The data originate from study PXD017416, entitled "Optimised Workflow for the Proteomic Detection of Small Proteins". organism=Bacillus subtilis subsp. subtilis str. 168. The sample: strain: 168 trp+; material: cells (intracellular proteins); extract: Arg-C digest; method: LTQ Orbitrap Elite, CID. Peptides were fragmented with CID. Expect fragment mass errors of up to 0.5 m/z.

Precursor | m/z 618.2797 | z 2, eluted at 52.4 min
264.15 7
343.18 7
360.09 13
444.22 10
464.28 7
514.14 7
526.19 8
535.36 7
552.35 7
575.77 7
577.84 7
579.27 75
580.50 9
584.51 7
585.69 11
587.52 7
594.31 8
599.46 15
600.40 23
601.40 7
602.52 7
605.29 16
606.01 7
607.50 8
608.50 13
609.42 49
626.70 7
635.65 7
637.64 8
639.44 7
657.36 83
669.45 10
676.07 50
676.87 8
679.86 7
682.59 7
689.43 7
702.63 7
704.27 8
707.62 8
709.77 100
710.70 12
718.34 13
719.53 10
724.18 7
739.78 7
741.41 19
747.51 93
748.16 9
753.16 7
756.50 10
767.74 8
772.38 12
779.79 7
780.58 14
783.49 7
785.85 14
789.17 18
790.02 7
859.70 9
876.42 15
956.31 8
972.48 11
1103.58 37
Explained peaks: 264.15 y2 +MN; 464.28 y4 +SL; 579.27 y5 +D; 876.42 y8 +PSI; 360.09 b3 +MLD; 657.36 b6 +PSI; 772.38 b7 +D; 972.48 b9 +SL; 1103.58 b10 +M; 343.18 b3-NH3; 526.19 b5-H2O; 639.44 b6-H2O; 609.42 prec-H2O++
Top candidate: MLDPSIDSLMN - 0.99
Mods: none
Chemical formula: C51H86N12O19S2
Monoisotopic mass: 1234.5574 Da
Error: -10.1 ppm
Backbone bonds with an ion: 5 of 10
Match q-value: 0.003
From protein: DNA-directed RNA polymerase subunit omega (rpoZ, O35011)
Protein positions: 1-11
Species: Bacillus subtilis
Observed mass: 1234.545 Da
Order taken from the database: M1-D3, P4-I6, S8-L9